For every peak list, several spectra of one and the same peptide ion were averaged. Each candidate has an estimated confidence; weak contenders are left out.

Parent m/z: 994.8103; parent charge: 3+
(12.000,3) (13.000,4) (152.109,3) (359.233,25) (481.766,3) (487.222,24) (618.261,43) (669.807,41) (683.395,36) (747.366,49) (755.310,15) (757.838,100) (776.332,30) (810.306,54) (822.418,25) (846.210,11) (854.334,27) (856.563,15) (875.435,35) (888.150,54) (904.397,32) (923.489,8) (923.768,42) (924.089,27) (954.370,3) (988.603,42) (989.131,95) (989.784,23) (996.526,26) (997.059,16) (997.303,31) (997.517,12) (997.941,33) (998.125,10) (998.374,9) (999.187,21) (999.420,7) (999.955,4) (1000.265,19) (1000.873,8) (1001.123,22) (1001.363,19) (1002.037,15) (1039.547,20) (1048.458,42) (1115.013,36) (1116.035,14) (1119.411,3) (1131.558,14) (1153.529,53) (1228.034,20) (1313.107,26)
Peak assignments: y3 359.233 | y6 747.366 | y7 875.435 | b4 487.222 | b5 618.261 | b6 755.310 | b14^2 757.838 | b18^2 997.941 | y11-NH3^2 669.807 | b21-NH3^2 1153.529 | precursor-NH3^3 989.131
Ranking: {"YSHVMHISSTVSGQLDDHLQSWDALR": "very likely"}
Mods: none | Monoisotopic mass: 2981.4090 Da | Matched intensity: 38% | Backbone bonds with an ion: 8 of 25

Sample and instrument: The biological source of the sample is Zea mays. Fragmentation method: CID.